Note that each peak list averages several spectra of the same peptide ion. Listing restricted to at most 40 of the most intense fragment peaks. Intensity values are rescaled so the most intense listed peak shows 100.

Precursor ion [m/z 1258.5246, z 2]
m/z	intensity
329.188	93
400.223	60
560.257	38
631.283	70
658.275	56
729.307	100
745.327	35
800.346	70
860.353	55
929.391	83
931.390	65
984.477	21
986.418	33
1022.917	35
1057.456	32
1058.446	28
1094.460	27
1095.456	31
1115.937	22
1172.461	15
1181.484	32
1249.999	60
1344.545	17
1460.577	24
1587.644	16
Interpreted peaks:
  329.188 y3+ +PGR
  400.223 y4+ +A
  560.257 y5+ +C[Carbamidomethyl]
  631.283 y6+ +A
  745.327 y7+ +N
  860.353 y8+ +D
  931.390 y9+ +A
  1094.460 y10+ +Y
  1181.484 y11+ +S
  1344.545 y12+ +Y
  1587.644 y15+ +GAD
  1022.917 y19++
  1115.937 y21++ +AD
  658.275 b6+
  729.307 b7+ +A
  800.346 b8+ +A
  929.391 b9+ +E
  986.418 b10+ +G
  1057.456 b11+ +A
  1172.461 b12+ +D
  1249.999 precursor-NH3++
  1058.446 b11+ 13C
  1095.456 y10+ 13C
Hits:
* DAVADWAAEGADYSYADNAC[Carbamidomethyl]APGR | 0.99
Modified residues: carbamidomethylation on C20
Theoretical neutral mass: 2515.0346 Da

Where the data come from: The sample comes from Zea mays. Fragmented using CID.